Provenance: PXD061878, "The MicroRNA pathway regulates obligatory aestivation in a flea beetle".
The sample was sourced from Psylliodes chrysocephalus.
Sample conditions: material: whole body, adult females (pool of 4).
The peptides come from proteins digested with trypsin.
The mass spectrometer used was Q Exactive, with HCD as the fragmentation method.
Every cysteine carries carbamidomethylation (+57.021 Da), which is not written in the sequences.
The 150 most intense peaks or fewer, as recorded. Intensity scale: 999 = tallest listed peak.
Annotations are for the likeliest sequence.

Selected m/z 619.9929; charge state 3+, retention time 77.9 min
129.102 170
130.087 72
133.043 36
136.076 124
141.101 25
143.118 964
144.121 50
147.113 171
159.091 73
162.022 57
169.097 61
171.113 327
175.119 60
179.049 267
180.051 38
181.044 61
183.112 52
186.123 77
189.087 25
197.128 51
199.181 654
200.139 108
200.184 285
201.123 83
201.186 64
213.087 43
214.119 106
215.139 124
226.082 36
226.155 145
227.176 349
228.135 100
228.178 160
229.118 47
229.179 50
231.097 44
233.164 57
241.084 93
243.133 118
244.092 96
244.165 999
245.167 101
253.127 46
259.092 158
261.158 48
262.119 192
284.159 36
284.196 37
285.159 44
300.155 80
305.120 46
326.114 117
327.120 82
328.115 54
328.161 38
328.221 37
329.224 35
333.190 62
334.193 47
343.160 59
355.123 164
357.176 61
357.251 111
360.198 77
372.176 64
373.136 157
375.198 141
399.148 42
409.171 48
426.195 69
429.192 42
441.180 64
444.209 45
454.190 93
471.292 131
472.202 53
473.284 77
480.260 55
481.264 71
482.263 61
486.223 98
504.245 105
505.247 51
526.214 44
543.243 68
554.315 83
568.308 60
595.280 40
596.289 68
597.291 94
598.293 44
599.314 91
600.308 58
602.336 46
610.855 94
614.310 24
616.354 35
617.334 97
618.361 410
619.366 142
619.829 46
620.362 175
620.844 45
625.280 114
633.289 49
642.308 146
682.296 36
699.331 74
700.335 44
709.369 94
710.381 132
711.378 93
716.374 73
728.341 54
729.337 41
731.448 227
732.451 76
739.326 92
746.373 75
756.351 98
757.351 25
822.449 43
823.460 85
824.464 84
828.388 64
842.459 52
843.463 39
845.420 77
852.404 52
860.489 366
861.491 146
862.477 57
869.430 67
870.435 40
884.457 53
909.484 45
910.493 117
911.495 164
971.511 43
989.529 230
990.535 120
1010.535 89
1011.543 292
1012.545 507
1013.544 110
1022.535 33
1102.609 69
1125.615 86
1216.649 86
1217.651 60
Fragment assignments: 129.102 y1-H2O+, 130.087 y1-NH3+, 143.118 a2+, 144.121 a2+ isotope, 147.113 y1+, 171.113 b2+, 226.155 y2-H2O+, 244.165 y2+, 245.167 y2+ isotope, 300.155 b3+, 328.161 int. NVN, 343.160 int. ENV, 355.123 int. EEN-H2O, 357.176 int. NLE, 357.251 y3+, 372.176 int. IEE, 373.136 int. EEN, 429.192 b4+, 471.292 y4+, 472.202 int. EENV, 504.245 int. ELFN, 505.247 int. ELFN isotope, 526.214 b5-NH3+, 543.243 b5+, 614.310 prec-NH3+++, 618.361 y5+, 619.366 y5+ isotope, 625.280 b6-NH3+, 642.308 b6+, 731.448 y6+, 732.451 y6+ isotope, 739.326 b7-NH3+, 756.351 b7+, 757.351 b7+ isotope, 852.404 b8-NH3+, 860.489 y7+, 861.491 y7+ isotope, 869.430 b8+, 870.435 b8+ isotope, 971.511 y8-H2O+, 989.529 y8+, 990.535 y8+ isotope, 1102.609 y9+, 1216.649 y10+, 1217.651 y10+ isotope
Likeliest peptide: GIEENVNLEELFNIPK, probability 0.99
Calculated monoisotopic mass: 1856.9520 Da
Precursor error: +2.6 ppm
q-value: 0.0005
Measured neutral mass: 1856.957 Da